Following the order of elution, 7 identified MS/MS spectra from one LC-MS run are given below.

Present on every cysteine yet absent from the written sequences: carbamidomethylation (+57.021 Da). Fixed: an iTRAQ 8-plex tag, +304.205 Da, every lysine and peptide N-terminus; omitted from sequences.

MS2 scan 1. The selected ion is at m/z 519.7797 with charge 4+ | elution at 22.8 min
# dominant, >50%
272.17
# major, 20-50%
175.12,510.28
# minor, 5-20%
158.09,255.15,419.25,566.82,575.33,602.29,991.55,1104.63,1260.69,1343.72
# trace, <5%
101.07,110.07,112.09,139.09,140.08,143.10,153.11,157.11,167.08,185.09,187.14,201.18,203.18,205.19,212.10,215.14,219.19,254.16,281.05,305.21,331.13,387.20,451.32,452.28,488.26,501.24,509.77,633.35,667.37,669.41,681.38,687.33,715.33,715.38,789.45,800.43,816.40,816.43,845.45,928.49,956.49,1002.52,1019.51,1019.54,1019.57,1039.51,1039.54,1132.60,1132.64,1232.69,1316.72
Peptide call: NVDRTELQTITNDPR
Match probability: 0.99
Could also be: nothing close
Fragment matches:
175.12 y1
272.17 y2
387.20 y3
501.24 y4
602.29 y5
715.38 y6
816.43 y7
419.25 b1
633.35 b3
789.45 b4
1019.54 b6
510.28 b6^2
1132.64 b7
566.82 b7^2
1260.69 b8
681.38 b9^2
845.45 b12^2
158.09 y1-NH3
254.16 y2-H2O
255.15 y2-NH3
1039.54 y9-H2O
1002.52 b6-NH3
1343.72 b9-H2O
991.55 a6
1104.63 a7
1232.69 a8
187.14 internal-TI-CO
215.14 internal-TI
101.07 imm. Q
112.09 imm. R-NH3
305.21 cleaved tag

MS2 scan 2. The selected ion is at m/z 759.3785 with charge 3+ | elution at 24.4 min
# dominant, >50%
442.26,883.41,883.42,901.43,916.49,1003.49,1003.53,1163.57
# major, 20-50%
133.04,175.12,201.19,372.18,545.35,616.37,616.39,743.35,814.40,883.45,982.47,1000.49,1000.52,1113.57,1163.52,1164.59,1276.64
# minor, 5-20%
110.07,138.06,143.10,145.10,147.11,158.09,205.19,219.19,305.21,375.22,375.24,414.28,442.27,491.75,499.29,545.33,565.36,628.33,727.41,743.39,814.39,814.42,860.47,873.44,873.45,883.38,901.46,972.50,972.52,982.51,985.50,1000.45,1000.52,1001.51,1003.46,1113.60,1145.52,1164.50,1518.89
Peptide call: HGEDASVICSGNEAGLSLR
Match probability: 0.99
Could also be: nothing close
Fragment matches:
175.12 y1
545.35 y5
616.37 y6
916.49 y9
1003.53 y10
1163.57 y11
1276.64 y12
442.27 b1
499.29 b2
628.33 b3
743.35 b4
372.18 b4^2
814.40 b5
901.43 b6
1000.49 b7
1113.57 b8
158.09 y1-NH3
727.41 y7-H2O
985.50 y10-H2O
1145.52 y11-H2O
883.42 b6-H2O
982.47 b7-H2O
491.75 b7-H2O^2
414.28 a1
972.50 a7
110.07 imm. H
133.04 imm. C(cam)

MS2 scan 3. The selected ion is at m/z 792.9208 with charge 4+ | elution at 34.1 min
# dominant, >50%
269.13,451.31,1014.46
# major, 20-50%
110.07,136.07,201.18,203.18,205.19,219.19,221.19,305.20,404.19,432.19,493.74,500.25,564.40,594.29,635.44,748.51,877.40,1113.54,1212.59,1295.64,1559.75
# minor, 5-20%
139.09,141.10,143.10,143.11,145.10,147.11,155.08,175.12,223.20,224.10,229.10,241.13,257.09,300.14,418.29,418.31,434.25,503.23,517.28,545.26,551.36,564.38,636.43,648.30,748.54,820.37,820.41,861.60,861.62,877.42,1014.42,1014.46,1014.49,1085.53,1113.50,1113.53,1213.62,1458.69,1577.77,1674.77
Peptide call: ECPEGHVVTYTPMAPGNYLIAIK
Match probability: 0.99
Could also be: nothing close
Fragment matches:
564.40 y2
635.44 y3
748.51 y4
861.60 y5
434.25 b1
594.29 b2
820.37 b4
877.40 b5
1014.46 b6
1113.53 b7
1212.59 b8
1577.77 b11
1295.64 b9-H2O
1458.69 b10-H2O
1559.75 b11-H2O
1085.53 a7
300.14 internal-PMA
432.19 internal-PGNY
110.07 imm. H
136.07 imm. Y

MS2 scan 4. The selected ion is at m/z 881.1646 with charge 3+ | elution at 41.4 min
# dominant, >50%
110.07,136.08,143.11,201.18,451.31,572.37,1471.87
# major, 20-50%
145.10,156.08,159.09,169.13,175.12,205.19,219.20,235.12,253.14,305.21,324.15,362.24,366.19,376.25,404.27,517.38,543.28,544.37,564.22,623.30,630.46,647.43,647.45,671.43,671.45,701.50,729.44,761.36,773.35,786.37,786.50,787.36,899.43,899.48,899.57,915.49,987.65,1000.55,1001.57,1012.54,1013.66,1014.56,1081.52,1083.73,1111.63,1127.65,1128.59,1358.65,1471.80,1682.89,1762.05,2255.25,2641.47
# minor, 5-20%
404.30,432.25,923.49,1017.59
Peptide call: ASCYLLSAPGPHALLLVTQLGR
Match probability: 0.90
Could also be: nothing close
Fragment matches:
175.12 y1
786.50 y7
899.57 y8
1471.87 y14
376.25 b1
786.37 b4
899.48 b5
1012.54 b6
1001.57 y19-NH3^2
110.07 imm. H
136.08 imm. Y
305.21 cleaved tag

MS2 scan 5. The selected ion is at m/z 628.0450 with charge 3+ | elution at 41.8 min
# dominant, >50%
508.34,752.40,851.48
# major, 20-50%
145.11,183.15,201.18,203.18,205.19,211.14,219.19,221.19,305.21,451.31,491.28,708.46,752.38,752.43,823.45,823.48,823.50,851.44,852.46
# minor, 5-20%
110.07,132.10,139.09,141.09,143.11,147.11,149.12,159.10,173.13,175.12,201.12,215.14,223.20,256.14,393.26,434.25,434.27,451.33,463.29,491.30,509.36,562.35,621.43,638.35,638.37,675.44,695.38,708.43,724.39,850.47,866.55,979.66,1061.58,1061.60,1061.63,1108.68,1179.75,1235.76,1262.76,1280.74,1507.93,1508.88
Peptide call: WFGGVPLISLGK
Match probability: 0.90
Could also be: nothing close
Fragment matches:
451.31 y1
508.34 y2
621.43 y3
708.46 y4
491.28 b1
638.35 b2
695.38 b3
752.40 b4
851.48 b5
1061.60 b7
491.30 y2-NH3
463.29 a1
823.48 a5
305.21 cleaved tag

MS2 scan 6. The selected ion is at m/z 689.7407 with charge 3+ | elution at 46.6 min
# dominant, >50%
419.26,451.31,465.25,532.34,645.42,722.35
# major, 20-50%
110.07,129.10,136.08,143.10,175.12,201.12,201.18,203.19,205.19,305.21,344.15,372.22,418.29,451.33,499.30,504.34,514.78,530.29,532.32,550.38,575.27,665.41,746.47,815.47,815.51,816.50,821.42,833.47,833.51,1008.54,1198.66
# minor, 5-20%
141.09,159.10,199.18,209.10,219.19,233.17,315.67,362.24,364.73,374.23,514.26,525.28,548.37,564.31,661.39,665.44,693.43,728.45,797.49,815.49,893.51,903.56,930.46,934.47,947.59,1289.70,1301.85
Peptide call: NIITSIIDDLDVK
Match probability: 0.99
Could also be: nothing close
Fragment matches:
451.31 y1
550.38 y2
665.41 y3
893.51 y5
1008.54 y6
419.26 b1
532.34 b2
645.42 b3
746.47 b4
833.51 b5
1289.70 b9
728.45 b4-H2O
815.49 b5-H2O
504.34 a2
305.21 cleaved tag

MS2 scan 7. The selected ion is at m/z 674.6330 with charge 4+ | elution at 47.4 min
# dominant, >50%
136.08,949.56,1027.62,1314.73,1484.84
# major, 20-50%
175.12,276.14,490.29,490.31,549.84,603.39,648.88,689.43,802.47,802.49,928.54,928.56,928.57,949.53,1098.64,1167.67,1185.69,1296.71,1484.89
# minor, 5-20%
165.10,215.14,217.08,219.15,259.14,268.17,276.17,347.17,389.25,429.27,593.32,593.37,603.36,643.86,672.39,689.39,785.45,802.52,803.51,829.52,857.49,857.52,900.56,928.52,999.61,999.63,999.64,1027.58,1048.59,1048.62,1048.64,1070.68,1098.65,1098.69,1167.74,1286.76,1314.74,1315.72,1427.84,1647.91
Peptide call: LRDPAAVASELGYVFQAITLTR
Match probability: 0.99
Could also be: nothing close
Fragment matches:
175.12 y1
276.17 y2
389.25 y3
490.29 y4
603.39 y5
802.49 y7
949.56 y8
1048.62 y9
689.43 b3
857.52 b5
429.27 b5^2
928.56 b6
1027.62 b7
1098.65 b8
549.84 b8^2
1185.69 b9
1314.73 b10
1427.84 b11
1484.84 b12
1647.91 b13
259.14 y2-NH3
785.45 y7-NH3
672.39 b3-NH3
1167.67 b9-H2O
1296.71 b10-H2O
648.88 b10-H2O^2
829.52 a5
900.56 a6
999.63 a7
217.08 internal-SE
276.14 internal-FQ
136.08 imm. Y

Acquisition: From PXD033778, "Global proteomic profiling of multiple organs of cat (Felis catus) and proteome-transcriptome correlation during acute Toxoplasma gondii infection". organism=Felis catus. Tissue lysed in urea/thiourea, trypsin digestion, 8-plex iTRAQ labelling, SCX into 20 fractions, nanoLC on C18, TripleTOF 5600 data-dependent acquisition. Peptides were generated by digestion with trypsin. Mass spectrometer: TripleTOF 5600.